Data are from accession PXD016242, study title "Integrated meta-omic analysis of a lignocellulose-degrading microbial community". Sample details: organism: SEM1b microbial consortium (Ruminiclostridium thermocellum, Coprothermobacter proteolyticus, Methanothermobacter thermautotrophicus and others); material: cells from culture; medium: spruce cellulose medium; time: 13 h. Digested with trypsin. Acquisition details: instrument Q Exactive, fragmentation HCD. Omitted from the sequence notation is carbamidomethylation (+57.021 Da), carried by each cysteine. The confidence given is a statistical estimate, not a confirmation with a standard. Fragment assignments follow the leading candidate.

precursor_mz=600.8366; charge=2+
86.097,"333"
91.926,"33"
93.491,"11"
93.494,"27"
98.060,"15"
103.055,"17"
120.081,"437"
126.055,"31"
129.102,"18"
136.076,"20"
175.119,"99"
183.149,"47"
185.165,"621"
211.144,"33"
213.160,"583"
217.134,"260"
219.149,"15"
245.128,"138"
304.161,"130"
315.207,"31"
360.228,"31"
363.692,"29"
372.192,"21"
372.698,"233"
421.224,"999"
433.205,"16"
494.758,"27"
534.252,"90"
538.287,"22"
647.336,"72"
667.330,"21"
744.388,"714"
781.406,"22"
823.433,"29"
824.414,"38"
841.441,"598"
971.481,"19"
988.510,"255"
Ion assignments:
m/z 175.12: y1
m/z 304.16: y2
m/z 433.21: y3
m/z 534.25: y4
m/z 647.34: y5
m/z 744.39: y6
m/z 372.70: y6++
m/z 841.44: y7
m/z 421.22: y7++
m/z 988.51: y8
m/z 494.76: y8++
m/z 213.16: b2
m/z 360.23: b3
m/z 363.69: y6-H2O++
m/z 823.43: y7-H2O
m/z 824.41: y7-NH3
m/z 971.48: y8-NH3
m/z 185.17: a2
m/z 183.15: PL-CO internal
m/z 211.14: PL internal
m/z 217.13: FP-CO internal
m/z 245.13: FP internal
m/z 538.29: PPLTE internal
m/z 667.33: PPLTEE internal
m/z 86.10: imm(L/I)
m/z 120.08: imm(F)
Proposed peptide: LVFPPLTEER [almost certain]
Modifications: none
Monoisotopic mass: 1199.6550 Da
Share of listed intensity explained: 96%
Protein's organism: Acetivibrio thermocellus
Measured neutral mass: 1199.659 Da